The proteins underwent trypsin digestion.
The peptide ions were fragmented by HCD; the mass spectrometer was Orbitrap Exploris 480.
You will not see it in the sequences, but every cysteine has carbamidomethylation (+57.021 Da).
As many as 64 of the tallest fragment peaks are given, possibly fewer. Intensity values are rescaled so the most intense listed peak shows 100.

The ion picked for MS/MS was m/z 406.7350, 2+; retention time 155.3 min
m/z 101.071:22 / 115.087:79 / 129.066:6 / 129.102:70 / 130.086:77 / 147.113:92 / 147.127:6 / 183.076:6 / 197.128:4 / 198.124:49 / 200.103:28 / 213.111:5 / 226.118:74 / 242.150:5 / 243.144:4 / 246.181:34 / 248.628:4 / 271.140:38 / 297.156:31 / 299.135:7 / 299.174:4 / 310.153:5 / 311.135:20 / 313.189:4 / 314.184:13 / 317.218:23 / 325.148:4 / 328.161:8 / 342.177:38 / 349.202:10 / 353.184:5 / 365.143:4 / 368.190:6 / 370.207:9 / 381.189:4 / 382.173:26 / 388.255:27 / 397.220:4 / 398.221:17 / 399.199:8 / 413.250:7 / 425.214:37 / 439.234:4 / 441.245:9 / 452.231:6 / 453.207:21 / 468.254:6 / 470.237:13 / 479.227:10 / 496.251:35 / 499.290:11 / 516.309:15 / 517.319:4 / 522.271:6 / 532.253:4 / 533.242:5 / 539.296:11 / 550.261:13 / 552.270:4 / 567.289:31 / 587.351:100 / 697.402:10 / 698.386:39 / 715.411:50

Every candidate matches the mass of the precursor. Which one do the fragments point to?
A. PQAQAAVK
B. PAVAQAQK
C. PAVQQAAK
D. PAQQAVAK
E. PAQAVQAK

PQAQAAVK, listed as A. In terms of matched b and y ions, the counts are 12 for A, 2 for B, 2 for C, 8 for D and 5 for E.

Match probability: 0.99
Peak assignments: 101.071 -> Q immonium, 129.102 -> y1-H2O, 130.086 -> y1-NH3, 147.113 -> y1, 198.124 -> a2, 200.103 -> int(QA), 226.118 -> b2, 242.150 -> int(AAV), 246.181 -> y2, 271.140 -> int(AQA), 297.156 -> b3, 317.218 -> y3, 328.161 -> int(QAQ), 342.177 -> int(AQAA), 370.207 -> int(QAAV), 388.255 -> y4, 397.220 -> a4, 398.221 -> precursor-NH3^2+, 399.199 -> int(QAQA), 425.214 -> b4, 468.254 -> a5, 479.227 -> b5-NH3, 496.251 -> b5, 499.290 -> y5-NH3, 516.309 -> y5, 539.296 -> a6, 550.261 -> b6-NH3, 567.289 -> b6, 587.351 -> y6, 698.386 -> y7-NH3, 715.411 -> y7